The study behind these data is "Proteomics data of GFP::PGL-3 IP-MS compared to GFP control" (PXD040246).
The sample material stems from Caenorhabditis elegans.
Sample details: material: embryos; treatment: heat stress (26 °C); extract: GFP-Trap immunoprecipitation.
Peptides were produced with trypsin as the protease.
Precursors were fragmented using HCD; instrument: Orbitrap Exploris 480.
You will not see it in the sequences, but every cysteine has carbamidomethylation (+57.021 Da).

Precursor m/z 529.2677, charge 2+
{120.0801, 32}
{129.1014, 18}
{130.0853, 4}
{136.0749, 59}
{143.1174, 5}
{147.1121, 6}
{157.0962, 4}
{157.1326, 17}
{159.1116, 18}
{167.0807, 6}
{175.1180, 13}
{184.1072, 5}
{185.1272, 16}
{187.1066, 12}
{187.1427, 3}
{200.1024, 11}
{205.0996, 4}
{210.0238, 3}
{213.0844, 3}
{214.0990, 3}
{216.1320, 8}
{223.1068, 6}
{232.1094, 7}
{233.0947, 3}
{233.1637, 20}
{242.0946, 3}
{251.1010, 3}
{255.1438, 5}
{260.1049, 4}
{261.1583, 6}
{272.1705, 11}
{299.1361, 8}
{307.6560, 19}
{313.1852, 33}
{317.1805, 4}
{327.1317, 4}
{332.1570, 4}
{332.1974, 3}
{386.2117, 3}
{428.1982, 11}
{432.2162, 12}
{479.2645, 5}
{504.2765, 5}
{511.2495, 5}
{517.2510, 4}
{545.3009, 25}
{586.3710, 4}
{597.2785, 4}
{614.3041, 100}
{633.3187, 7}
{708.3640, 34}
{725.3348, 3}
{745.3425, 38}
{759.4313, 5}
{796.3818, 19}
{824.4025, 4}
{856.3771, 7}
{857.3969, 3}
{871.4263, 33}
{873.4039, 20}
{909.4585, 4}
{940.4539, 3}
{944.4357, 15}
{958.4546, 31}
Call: IAQMPMNPR
Certainty: 99%
Formula: C44H76N14O12S2
Monoisotopic mass: 1056.5209 Da
Precursor error: -0.0 ppm
Matched intensity: 38%
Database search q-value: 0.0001
Protein: Transcriptional activator plp-1 (plp-1, Q94230)
Protein positions: 119-127
Protein's organism: Caenorhabditis elegans
Observed mass: 1056.521 Da
Order not shown by the fragments: none
Peak annotations:
{120.0801, 32} (unassigned)
{129.1014, 18} (unassigned)
{130.0853, 4} (unassigned)
{136.0749, 59} (unassigned)
{143.1174, 5} (unassigned)
{147.1121, 6} (unassigned)
{157.0962, 4} (unassigned)
{157.1326, 17} (a2)
{159.1116, 18} (unassigned)
{167.0807, 6} (unassigned)
{175.1180, 13} (y1)
{184.1072, 5} (unassigned)
{185.1272, 16} (b2)
{187.1066, 12} (unassigned)
{187.1427, 3} (unassigned)
{200.1024, 11} (unassigned)
{205.0996, 4} (unassigned)
{210.0238, 3} (unassigned)
{213.0844, 3} (unassigned)
{214.0990, 3} (unassigned)
{216.1320, 8} (unassigned)
{223.1068, 6} (unassigned)
{232.1094, 7} (unassigned)
{233.0947, 3} (unassigned)
{233.1637, 20} (unassigned)
{242.0946, 3} (unassigned)
{251.1010, 3} (unassigned)
{255.1438, 5} (y2-NH3)
{260.1049, 4} (unassigned)
{261.1583, 6} (unassigned)
{272.1705, 11} (y2)
{299.1361, 8} (unassigned)
{307.6560, 19} (y5(2+))
{313.1852, 33} (b3)
{317.1805, 4} (unassigned)
{327.1317, 4} (unassigned)
{332.1570, 4} (unassigned)
{332.1974, 3} (unassigned)
{386.2117, 3} (y3)
{428.1982, 11} (unassigned)
{432.2162, 12} (unassigned)
{479.2645, 5} (unassigned)
{504.2765, 5} (unassigned)
{511.2495, 5} (unassigned)
{517.2510, 4} (y4)
{545.3009, 25} (unassigned)
{586.3710, 4} (unassigned)
{597.2785, 4} (y5-NH3)
{614.3041, 100} (y5)
{633.3187, 7} (unassigned)
{708.3640, 34} (unassigned)
{725.3348, 3} (unassigned)
{745.3425, 38} (y6)
{759.4313, 5} (unassigned)
{796.3818, 19} (unassigned)
{824.4025, 4} (unassigned)
{856.3771, 7} (y7-NH3)
{857.3969, 3} (unassigned)
{871.4263, 33} (unassigned)
{873.4039, 20} (y7)
{909.4585, 4} (unassigned)
{940.4539, 3} (unassigned)
{944.4357, 15} (y8)
{958.4546, 31} (unassigned)